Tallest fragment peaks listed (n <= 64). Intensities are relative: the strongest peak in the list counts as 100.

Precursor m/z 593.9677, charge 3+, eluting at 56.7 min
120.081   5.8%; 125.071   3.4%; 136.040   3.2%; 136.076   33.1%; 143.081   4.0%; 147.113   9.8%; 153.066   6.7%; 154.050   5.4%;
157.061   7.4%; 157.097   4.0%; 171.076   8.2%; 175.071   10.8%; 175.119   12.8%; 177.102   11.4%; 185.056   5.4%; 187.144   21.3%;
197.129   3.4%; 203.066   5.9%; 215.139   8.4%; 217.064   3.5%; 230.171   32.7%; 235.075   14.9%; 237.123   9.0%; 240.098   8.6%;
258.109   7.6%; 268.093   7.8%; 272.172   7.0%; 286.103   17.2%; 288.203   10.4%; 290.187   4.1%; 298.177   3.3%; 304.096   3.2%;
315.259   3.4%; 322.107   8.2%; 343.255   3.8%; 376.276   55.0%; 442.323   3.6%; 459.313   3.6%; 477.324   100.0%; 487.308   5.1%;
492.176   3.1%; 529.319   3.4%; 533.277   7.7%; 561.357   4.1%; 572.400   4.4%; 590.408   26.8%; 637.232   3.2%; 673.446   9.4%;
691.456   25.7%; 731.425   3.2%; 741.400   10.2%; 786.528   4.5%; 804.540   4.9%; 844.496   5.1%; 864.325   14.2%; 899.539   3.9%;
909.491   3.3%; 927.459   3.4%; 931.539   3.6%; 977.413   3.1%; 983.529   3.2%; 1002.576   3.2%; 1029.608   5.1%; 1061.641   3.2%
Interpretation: DSTYSM[+15.9949]SSTLTLTK[+229.1629] [90%]
Monoisotopic mass: 1778.8811 Da
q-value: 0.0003
Residues the ladder does not order: D1-S2, T3-T9
Fragment ions:
120.081   5.8% = ?; 125.071   3.4% = ?; 136.040   3.2% = ?; 136.076   33.1% = immonium Y; 143.081   4.0% = ?; 147.113   9.8% = ?; 153.066   6.7% = ?; 154.050   5.4% = ?;
157.061   7.4% = ?; 157.097   4.0% = ?; 171.076   8.2% = ?; 175.071   10.8% = a2; 175.119   12.8% = ?; 177.102   11.4% = ?; 185.056   5.4% = b2-H2O; 187.144   21.3% = internal-TL-CO;
197.129   3.4% = internal-TL-H2O; 203.066   5.9% = b2; 215.139   8.4% = internal-TL; 217.064   3.5% = internal-SM[+15.9949]-H2O; 230.171   32.7% = cleaved tag; 235.075   14.9% = internal-SM[+15.9949]; 237.123   9.0% = ?; 240.098   8.6% = ?;
258.109   7.6% = ?; 268.093   7.8% = ?; 272.172   7.0% = ?; 286.103   17.2% = b3-H2O; 288.203   10.4% = ?; 290.187   4.1% = ?; 298.177   3.3% = ?; 304.096   3.2% = internal-SM[+15.9949]S-H2O;
315.259   3.4% = ?; 322.107   8.2% = internal-SM[+15.9949]S; 343.255   3.8% = ?; 376.276   55.0% = y1; 442.323   3.6% = ?; 459.313   3.6% = y2-H2O; 477.324   100.0% = y2; 487.308   5.1% = ?;
492.176   3.1% = ?; 529.319   3.4% = ?; 533.277   7.7% = ?; 561.357   4.1% = ?; 572.400   4.4% = y3-H2O; 590.408   26.8% = y3; 637.232   3.2% = ?; 673.446   9.4% = y4-H2O;
691.456   25.7% = y4; 731.425   3.2% = ?; 741.400   10.2% = ?; 786.528   4.5% = y5-H2O; 804.540   4.9% = y5; 844.496   5.1% = ?; 864.325   14.2% = ?; 899.539   3.9% = ?;
909.491   3.3% = ?; 927.459   3.4% = ?; 931.539   3.6% = ?; 977.413   3.1% = ?; 983.529   3.2% = ?; 1002.576   3.2% = ?; 1029.608   5.1% = ?; 1061.641   3.2% = y8-H2O

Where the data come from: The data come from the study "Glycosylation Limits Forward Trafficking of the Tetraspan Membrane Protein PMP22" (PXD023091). The biological material was derived from Homo sapiens. Sample conditions: strain: HEK293; material: cell lysate; treatment: anti-myc co-immunoprecipitation (PMP22 bait); extract: anti-myc immunoprecipitate; method: TMT 6-plex, MudPIT LC-MS/MS. Protease for the digest: trypsin. Fragmentation | HCD.